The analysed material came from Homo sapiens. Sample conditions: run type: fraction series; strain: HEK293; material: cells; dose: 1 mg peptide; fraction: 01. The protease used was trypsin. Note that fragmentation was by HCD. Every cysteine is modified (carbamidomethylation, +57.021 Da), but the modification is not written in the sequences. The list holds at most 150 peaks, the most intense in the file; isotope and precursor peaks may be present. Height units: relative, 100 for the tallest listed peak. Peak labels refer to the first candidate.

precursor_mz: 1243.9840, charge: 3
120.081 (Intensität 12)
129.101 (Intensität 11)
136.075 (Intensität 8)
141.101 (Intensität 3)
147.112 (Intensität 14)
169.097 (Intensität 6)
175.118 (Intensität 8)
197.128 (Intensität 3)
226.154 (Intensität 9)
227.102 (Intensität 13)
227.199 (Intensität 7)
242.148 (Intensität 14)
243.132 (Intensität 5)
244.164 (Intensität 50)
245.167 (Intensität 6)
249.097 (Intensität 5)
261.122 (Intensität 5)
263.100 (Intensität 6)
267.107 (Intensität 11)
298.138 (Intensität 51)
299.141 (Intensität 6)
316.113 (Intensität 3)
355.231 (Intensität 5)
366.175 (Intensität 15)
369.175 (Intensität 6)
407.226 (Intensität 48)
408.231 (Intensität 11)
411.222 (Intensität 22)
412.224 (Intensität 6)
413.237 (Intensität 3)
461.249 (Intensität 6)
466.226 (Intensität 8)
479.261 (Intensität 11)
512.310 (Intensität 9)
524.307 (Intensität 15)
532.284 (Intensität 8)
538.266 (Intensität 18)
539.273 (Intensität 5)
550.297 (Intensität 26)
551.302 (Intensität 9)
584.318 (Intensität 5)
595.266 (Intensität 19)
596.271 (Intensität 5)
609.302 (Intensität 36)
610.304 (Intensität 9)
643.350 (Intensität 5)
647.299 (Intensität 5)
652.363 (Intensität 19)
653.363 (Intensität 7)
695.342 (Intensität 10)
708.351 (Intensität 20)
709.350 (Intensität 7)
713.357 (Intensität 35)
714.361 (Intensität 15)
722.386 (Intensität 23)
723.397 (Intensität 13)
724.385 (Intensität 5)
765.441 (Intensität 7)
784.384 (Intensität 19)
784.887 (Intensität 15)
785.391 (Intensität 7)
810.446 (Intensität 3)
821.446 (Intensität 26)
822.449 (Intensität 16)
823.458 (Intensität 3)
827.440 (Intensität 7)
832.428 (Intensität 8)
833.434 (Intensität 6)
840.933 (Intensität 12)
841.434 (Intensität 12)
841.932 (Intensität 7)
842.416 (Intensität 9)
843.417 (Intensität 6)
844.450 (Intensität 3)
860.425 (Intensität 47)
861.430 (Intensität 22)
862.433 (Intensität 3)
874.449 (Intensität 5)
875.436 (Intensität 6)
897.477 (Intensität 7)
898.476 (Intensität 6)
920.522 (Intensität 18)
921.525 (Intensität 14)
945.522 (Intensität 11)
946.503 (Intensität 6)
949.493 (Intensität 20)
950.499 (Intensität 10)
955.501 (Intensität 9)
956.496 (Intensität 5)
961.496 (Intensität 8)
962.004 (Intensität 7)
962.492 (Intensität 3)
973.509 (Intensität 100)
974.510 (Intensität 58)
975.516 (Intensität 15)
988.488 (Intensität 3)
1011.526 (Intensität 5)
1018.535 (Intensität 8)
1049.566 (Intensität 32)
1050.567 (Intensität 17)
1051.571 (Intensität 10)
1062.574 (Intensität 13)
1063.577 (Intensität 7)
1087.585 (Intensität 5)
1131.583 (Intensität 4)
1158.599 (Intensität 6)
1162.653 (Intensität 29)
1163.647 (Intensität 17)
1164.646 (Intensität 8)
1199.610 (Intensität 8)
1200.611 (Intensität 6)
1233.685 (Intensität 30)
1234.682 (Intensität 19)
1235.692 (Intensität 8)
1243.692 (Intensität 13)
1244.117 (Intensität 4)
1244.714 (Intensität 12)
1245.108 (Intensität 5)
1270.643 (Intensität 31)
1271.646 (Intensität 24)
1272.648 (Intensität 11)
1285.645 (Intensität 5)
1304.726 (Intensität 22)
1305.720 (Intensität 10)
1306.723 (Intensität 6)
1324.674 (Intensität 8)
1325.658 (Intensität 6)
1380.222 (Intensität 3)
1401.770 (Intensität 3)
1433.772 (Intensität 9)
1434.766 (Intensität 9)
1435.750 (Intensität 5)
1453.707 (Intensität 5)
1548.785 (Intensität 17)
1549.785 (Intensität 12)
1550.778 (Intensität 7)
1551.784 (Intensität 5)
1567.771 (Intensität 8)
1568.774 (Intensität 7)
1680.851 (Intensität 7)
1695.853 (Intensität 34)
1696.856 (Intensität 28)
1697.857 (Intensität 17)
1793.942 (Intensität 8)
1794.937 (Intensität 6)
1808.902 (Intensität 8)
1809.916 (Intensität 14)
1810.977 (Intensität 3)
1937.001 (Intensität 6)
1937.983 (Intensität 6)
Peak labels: 120.081 immonium F | 129.101 y1-H2O | 136.075 immonium Y | 141.101 int(AP-CO) | 147.112 y1 | 169.097 int(AP) | 226.154 y2-H2O | 227.102 int(PE) | 242.148 int(LQ) | 243.132 int(EL) | 244.164 y2 | 245.167 y2 13C | 249.097 b2-H2O | 261.122 y4-NH3^2 | 263.100 int(FD) | 267.107 b2 | 298.138 int(PEA) | 299.141 int(PEA) 13C | 316.113 int(DEA) | 355.231 int(LLQ) | 366.175 b3 | 369.175 int(EAPA) | 407.226 y3 | 408.231 y3 13C | 411.222 int(LPEA) | 412.224 int(LPEA) 13C | 413.237 int(ALEV) | 461.249 b4-H2O | 466.226 int(PEAPA) | 479.261 b4 | 524.307 int(PAELL) | 532.284 b5-H2O | 538.266 y4 | 539.273 y4 13C | 550.297 b5 | 551.302 b5 13C | 595.266 int(PEAPAE) | 596.271 int(PEAPAE) 13C | 609.302 y5 | 610.304 y5 13C | 652.363 int(PAELLQ) | 653.363 int(PAELLQ) 13C | 695.342 b6-H2O | 713.357 b6 | 714.361 b6 13C | 722.386 y6 | 784.384 b14^2 | 784.887 b14^2 13C | 785.391 b14^2 13C2 | 821.446 y7 | 822.449 y7 13C | 823.458 y7 13C2 | 832.428 a7 | 833.434 a7 13C | 840.933 b15^2 | 841.434 b15^2 13C | 841.932 b15^2 13C2 | 842.416 b7-H2O | 843.417 b7-H2O 13C | 860.425 b7 | 861.430 b7 13C | 862.433 b7 13C2 | 897.477 b16^2 | 920.522 y8 | 921.525 y8 13C | 955.501 b8-H2O | 956.496 b8-H2O 13C | 961.496 b17^2 | 962.004 b17^2 13C | 973.509 b8 | 974.510 b8 13C | 975.516 b8 13C2 | 1049.566 y9 | 1050.567 y9 13C | 1051.571 y9 13C2 | 1162.653 y10 | 1163.647 y10 13C | 1164.646 y10 13C2 | 1199.610 b10 | 1200.611 b10 13C | 1233.685 y11 | 1234.682 y11 13C | 1235.692 y11 13C2 | 1270.643 b11 | 1271.646 b11 13C | 1272.648 b11 13C2 | 1304.726 y12 | 1305.720 y12 13C | 1306.723 y12 13C2 | 1433.772 y13 | 1434.766 y13 13C | 1435.750 y26^2 | 1548.785 y14 | 1549.785 y14 13C | 1550.778 y14 13C2 | 1551.784 y14 13C3 | 1567.771 b14 | 1568.774 b14 13C | 1680.851 b15 | 1695.853 y15 | 1696.856 y15 13C | 1697.857 y15 13C2 | 1793.942 b16 | 1794.937 b16 13C | 1937.001 y17
Potential peptides: {"EHVLAYFLPEAPAELLQIFDEAALEVVLAMYPK": "99%"}
Formula: C177H269N37O49S
Theoretical neutral mass: 3728.9416 Da
Error: -3.1 ppm
Share of listed intensity explained: 83%
Bond coverage: 28 of 32
From protein: DNA replication licensing factor MCM2 (MCM2, P49736)
Location: 241-273
Neutral mass: 3728.930 Da